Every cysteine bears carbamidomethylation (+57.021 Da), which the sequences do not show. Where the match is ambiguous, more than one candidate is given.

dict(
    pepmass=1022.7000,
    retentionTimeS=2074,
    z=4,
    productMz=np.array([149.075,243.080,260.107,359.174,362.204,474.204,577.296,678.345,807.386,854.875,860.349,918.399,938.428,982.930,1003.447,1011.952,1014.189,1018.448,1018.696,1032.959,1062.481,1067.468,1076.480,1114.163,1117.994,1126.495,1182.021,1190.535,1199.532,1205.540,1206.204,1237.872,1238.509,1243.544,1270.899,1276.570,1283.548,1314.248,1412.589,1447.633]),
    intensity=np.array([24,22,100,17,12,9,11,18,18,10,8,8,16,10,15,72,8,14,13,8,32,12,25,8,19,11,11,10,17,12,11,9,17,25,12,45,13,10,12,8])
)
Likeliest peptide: MQVDQEEPHVEEQQQQTPAENKAESEEMETSQAGSK isolated at M+1 (very likely)
Mods: none | Calculated mass: 4085.7702 Da | Backbone bonds with an ion: 17 of 35 | Measured neutral mass: 4086.771 Da (M+1 peak) | Residues whose order the peaks leave open: M1-Q2, Q5-E7, P8-V10, E11-Q14, P18-A23, S25-E26, S31-Q32, A33-K36
Peak annotations:
* 243.08 = b2-NH3
* 260.11 = b2
* 359.17 = b3
* 362.20 = y4
* 474.20 = b4
* 577.30 = y6
* 678.35 = y7
* 807.39 = y8
* 854.88 = y16-NH3 2+
* 860.35 = b7
* 918.40 = b15 2+
* 938.43 = y9
* 1003.45 = y19-NH3 2+
* 1011.95 = y19 2+
* 1032.96 = b17 2+
* 1062.48 = y20 2+
* 1067.47 = y10
* 1076.48 = y29 3+
* 1117.99 = y21-NH3 2+
* 1126.50 = y21 2+
* 1182.02 = y22-NH3 2+
* 1190.54 = y22 2+
* 1243.54 = y33 3+
* 1276.57 = y34 3+
* 1283.55 = y12
* 1412.59 = y13
* 1447.63 = y26 2+

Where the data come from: Sample source (organism): Homo sapiens. The proteins underwent trypsin digestion. Which fragmentation method? HCD.